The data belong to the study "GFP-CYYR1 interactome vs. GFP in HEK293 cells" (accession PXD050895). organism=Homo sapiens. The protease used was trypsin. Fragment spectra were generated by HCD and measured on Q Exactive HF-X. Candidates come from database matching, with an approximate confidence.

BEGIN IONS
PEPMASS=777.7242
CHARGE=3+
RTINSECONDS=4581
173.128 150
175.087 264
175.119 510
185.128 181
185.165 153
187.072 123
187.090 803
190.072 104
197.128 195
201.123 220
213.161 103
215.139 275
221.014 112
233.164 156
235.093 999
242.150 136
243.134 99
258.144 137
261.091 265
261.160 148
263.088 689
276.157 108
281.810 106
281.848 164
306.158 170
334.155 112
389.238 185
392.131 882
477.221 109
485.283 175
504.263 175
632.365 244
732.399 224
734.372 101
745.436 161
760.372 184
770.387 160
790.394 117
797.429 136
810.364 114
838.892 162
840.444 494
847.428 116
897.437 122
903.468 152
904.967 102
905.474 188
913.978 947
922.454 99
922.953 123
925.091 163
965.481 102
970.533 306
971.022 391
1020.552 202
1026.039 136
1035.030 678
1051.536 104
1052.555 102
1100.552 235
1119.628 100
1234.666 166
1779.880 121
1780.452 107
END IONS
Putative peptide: MMEIFSETKDVFQLKDLEK
Chance of being right: 99%
Modifications: none; Formula: C104H167N23O33S2; Protein: Meiotic nuclear division protein 1 homolog (MND1, Q9BWT6); Location: 16-34; Species: Homo sapiens; Order not fixed by the main ion series: S6-E7, T8-K9, F12-Q13, E18-K19
Peak labels: 215.139 -> int(EI-28), 233.164 -> int(IF-28), 235.093 -> a2, 242.150 -> int(QL), 243.134 -> int(EI), 258.144 -> y2-18, 261.091 -> int(ME), 261.160 -> int(IF), 263.088 -> b2, 276.157 -> y2, 389.238 -> y3, 392.131 -> b3, 504.263 -> y4, 632.365 -> y5, 732.399 -> y12^2, 745.436 -> y6, 840.444 -> y14^2, 904.967 -> y15-18^2, 905.474 -> y15-17^2, 913.978 -> y15^2, 970.533 -> y16^2, 1020.552 -> y8, 1026.039 -> y17-18^2, 1035.030 -> y17^2, 1100.552 -> y18^2, 1119.628 -> y9, 1234.666 -> y10